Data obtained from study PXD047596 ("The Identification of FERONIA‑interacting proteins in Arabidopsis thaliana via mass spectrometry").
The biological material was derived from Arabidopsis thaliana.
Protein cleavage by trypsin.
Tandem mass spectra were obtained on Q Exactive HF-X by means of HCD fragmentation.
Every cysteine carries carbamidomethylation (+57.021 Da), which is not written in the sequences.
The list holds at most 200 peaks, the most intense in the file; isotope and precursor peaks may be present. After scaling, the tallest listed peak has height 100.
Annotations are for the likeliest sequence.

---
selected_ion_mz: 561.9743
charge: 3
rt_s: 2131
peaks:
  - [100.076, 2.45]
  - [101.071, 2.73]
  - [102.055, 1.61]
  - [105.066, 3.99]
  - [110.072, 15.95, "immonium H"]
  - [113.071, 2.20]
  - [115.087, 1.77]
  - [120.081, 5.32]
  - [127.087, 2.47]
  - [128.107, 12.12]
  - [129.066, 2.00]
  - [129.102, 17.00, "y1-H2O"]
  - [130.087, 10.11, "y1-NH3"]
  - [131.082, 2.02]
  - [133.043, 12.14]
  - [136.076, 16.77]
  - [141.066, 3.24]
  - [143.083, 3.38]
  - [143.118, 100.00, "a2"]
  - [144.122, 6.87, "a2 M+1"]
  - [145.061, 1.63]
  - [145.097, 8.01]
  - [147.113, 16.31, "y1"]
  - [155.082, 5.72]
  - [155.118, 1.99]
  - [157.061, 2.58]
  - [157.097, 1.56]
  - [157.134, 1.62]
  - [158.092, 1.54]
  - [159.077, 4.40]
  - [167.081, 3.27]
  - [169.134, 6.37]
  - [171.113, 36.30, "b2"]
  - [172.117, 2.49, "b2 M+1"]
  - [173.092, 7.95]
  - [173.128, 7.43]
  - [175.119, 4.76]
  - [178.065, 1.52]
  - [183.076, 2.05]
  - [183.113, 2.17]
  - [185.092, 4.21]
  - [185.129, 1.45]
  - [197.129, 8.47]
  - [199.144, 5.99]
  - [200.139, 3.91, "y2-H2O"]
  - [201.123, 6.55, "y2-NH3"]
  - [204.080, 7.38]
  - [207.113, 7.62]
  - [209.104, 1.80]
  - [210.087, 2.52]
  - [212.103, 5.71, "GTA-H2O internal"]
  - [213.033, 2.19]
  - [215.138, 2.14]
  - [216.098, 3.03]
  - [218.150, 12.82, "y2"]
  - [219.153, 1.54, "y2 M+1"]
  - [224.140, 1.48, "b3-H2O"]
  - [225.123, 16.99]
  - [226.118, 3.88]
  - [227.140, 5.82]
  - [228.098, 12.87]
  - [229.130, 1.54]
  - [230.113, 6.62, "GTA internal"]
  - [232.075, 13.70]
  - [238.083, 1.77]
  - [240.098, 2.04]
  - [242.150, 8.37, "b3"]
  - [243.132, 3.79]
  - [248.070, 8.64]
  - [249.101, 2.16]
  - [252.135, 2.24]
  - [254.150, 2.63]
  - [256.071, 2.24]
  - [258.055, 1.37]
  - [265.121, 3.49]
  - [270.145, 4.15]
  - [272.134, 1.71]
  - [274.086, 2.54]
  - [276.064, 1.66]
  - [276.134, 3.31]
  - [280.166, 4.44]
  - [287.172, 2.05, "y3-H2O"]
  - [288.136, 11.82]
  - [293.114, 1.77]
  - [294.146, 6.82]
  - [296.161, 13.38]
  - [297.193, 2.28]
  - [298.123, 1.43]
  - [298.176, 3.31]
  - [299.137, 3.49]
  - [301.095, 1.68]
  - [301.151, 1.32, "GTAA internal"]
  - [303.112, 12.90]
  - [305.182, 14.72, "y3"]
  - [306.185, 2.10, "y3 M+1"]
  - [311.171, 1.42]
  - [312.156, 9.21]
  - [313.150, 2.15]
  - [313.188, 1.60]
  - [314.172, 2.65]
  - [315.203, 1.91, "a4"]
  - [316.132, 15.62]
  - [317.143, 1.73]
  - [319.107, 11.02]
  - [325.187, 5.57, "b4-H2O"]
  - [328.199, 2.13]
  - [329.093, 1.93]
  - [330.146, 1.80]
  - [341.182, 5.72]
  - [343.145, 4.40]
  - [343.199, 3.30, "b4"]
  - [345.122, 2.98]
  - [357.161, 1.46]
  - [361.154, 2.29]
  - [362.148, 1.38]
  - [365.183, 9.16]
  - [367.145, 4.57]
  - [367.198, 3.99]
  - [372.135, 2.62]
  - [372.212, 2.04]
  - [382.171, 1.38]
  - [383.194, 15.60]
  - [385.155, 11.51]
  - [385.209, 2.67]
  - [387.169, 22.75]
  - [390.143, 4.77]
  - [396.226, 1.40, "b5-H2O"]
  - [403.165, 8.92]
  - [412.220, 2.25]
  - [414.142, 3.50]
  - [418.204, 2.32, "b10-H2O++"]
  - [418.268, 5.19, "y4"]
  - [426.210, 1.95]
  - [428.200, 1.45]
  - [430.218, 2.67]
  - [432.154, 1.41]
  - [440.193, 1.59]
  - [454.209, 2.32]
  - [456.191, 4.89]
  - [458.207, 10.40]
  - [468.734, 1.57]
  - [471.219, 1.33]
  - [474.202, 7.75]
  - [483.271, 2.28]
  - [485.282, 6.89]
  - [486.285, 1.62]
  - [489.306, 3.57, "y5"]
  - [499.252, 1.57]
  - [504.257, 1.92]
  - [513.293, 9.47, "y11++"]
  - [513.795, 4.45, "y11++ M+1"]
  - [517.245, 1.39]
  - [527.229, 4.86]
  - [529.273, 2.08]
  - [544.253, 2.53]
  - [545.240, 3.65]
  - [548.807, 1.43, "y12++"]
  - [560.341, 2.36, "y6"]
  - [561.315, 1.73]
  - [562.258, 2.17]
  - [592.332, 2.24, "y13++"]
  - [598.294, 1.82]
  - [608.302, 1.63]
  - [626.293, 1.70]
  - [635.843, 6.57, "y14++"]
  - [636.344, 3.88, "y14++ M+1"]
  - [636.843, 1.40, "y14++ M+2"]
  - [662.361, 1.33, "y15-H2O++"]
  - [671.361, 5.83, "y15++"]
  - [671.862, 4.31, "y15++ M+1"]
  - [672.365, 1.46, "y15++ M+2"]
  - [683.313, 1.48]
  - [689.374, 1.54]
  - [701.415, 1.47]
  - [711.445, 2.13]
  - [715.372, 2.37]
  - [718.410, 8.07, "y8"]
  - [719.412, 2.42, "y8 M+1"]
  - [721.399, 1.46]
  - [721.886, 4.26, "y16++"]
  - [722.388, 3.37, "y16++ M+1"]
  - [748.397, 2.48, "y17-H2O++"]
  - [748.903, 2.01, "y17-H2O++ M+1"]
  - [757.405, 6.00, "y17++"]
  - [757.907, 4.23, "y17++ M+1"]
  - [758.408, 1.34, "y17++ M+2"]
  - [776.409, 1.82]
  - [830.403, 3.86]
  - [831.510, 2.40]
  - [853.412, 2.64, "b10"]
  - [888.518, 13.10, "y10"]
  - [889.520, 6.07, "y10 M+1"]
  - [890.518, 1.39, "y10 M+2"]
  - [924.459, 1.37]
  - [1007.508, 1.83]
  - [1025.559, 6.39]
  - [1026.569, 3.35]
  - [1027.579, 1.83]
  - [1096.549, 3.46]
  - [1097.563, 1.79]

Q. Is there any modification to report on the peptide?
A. None to report.

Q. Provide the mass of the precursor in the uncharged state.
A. With 1.00728 as the proton mass, (m/z − 1.00728) × 3 = 1682.901 Da.

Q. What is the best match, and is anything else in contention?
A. GIATASSAHGLGTAALSAK
Conf.: 0.99

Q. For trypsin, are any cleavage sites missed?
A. None were missed.

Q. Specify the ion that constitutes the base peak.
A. m/z 143.118 = a2; the first 2 residues (GI), charge 1+, minus CO.

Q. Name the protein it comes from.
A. Plastidal glycolate/glycerate translocator 1, chloroplastic (PLGG1, Q9FVQ4), residues 457 to 475 (shared; other genes: 3).

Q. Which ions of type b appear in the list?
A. b2, b3, b4 and b10.